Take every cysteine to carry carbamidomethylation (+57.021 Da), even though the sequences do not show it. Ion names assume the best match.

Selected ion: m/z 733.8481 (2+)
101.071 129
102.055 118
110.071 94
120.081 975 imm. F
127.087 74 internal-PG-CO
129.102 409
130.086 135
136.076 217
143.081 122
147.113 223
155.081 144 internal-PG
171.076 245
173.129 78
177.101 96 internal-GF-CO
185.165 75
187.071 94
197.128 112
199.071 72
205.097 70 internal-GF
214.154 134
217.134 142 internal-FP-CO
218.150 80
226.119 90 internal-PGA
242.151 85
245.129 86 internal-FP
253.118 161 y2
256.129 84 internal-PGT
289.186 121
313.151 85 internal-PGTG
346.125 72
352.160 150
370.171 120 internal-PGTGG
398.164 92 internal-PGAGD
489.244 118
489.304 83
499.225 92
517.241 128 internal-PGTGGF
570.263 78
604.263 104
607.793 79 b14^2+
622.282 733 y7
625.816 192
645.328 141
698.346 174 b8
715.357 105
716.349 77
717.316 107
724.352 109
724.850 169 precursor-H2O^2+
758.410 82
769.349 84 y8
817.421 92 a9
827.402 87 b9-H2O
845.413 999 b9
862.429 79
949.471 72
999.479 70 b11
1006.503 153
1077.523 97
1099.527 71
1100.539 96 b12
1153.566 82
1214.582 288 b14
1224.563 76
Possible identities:
#1 KPGAGDTAFPGTGGFS: good, 90%
Formula: C65H95N17O22
Theoretical neutral mass: 1465.6838 Da
Backbone bonds with an ion: 5 of 15
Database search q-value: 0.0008
Observed mass: 1465.682 Da
Termini: one end was not made by the enzyme
Order not shown by the fragments: K1-A8, P10-G11, F15-S16

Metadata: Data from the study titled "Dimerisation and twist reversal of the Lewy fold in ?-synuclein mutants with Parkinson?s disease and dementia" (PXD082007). This sample is of Homo sapiens origin. The proteins were cleaved with trypsin. Fragmentation mode: HCD.